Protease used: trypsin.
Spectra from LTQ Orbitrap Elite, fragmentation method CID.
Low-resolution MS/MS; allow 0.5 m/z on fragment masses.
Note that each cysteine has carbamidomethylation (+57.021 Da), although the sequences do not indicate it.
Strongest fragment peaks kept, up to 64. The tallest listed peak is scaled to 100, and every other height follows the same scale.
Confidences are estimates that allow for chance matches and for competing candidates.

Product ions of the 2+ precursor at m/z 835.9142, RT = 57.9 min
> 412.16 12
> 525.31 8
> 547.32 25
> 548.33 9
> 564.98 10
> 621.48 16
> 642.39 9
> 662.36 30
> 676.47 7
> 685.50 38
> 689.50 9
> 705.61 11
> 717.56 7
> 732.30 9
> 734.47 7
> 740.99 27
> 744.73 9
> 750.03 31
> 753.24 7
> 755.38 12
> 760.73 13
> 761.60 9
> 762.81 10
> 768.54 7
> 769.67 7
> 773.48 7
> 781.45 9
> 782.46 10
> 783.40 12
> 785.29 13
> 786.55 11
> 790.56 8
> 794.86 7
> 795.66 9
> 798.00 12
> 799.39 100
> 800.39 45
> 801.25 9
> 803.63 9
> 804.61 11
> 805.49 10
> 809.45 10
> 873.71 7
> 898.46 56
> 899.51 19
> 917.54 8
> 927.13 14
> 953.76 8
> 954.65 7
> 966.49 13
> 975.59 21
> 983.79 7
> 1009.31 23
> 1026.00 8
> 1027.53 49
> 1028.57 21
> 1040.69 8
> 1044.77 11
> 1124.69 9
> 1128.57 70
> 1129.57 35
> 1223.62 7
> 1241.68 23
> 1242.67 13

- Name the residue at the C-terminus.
  Arginine [R].

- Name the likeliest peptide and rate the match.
  TAEGALTEVHDMLQR
Assignment confidence: 99%

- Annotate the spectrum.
  y4 (547.32); y5 (662.36); y6 (799.39); y7 (898.46); y8 (1027.53); y9 (1128.57); y9^2 (564.98); y10 (1241.68); y10^2 (621.48); y12^2 (685.50); y13^2 (750.03); b8 (773.48); b11 (1124.69); y10-18 (1223.62); b5-18 (412.16); b6-18 (525.31); b8-18 (755.38); y4 isotope (548.33); y6 isotope (800.39); y7 isotope (899.51); y8 isotope (1028.57); y9 isotope (1129.57); y10 isotope (1242.67)

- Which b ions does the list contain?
  b8 and b11.

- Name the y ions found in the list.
  y4, y5, y6, y7, y8, y9, y10, y12 and y13.